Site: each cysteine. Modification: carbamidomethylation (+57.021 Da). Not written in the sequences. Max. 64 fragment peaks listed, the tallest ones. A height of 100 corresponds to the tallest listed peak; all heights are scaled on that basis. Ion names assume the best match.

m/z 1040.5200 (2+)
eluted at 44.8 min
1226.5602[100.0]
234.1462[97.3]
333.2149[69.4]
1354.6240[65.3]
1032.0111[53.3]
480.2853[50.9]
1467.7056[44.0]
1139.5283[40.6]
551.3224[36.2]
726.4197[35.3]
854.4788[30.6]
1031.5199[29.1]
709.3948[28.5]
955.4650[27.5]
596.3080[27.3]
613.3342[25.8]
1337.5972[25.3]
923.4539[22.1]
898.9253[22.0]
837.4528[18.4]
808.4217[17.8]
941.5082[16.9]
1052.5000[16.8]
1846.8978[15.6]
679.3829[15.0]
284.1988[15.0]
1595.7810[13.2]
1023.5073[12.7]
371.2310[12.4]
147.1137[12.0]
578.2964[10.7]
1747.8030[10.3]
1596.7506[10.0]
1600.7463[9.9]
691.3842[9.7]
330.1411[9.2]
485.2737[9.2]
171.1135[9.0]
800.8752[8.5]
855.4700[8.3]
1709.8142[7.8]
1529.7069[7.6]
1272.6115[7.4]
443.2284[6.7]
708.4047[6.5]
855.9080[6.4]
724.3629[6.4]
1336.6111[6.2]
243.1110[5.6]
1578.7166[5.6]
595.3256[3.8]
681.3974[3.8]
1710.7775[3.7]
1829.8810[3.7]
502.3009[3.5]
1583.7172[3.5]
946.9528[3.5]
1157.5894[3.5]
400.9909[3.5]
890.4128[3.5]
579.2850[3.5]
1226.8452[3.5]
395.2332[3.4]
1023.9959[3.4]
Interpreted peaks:
147.1137 y1
234.1462 y2
333.2149 y3
480.2853 y4
551.3224 y5
679.3829 y6
808.4217 y7
923.4539 y8
1052.5000 y9
1139.5283 y10
1226.5602 y11
1354.6240 y12
1467.7056 y13
1595.7810 y14
1709.8142 y15
898.9253 y16^2+
955.4650 y17^2+
171.1135 b2
284.1988 b3
371.2310 b4
485.2737 b5
613.3342 b6
726.4197 b7
854.4788 b8
941.5082 b9
1157.5894 b11
1272.6115 b12
1529.7069 b14
1600.7463 b15
1846.8978 b17
1336.6111 y12-H2O
1337.5972 y12-NH3
890.4128 y16-NH3^2+
946.9528 y17-NH3^2+
595.3256 b6-H2O
596.3080 b6-NH3
708.4047 b7-H2O
709.3948 b7-NH3
837.4528 b8-NH3
1583.7172 b15-NH3
1829.8810 b17-NH3
1031.5199 prec-H2O^2+
1032.0111 prec-NH3^2+
243.1110 NQ internal
330.1411 SNQ internal
443.2284 LSNQ internal
Putative IDs:
#1 GLLSNQLQSSEDEQAFVSK	99%
Modified residues: none
Molecular formula: C88H142N24O34
Error: +6.4 ppm
Matched intensity: 90%
Bonds covered: 17 of 18
From protein: A-type voltage-gated potassium channel KCND2 (KCND2, Q9NZV8)
Protein positions: 451-469

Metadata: Sample species: Homo sapiens. Fragmentation mode: HCD.